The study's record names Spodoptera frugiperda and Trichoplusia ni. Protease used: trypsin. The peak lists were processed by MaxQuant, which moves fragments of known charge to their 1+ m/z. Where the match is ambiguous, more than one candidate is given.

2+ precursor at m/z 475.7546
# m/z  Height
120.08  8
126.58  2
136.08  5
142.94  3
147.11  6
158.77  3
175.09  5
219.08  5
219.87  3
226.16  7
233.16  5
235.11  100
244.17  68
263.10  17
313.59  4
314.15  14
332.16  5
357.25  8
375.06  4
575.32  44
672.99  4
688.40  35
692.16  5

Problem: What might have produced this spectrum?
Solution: DFISMLPK
Match probability: 0.99

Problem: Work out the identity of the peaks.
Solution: 120.08 [immonium F]; 147.11 [y1+]; 219.08 [internal SM]; 226.16 [y2-H2O+]; 235.11 [a2+]; 244.17 [y2+]; 263.10 [b2+]; 314.15 [internal ISM-H2O]; 332.16 [internal ISM]; 357.25 [y3+]; 575.32 [y5+]; 688.40 [y6+]

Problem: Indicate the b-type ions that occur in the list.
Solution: b2.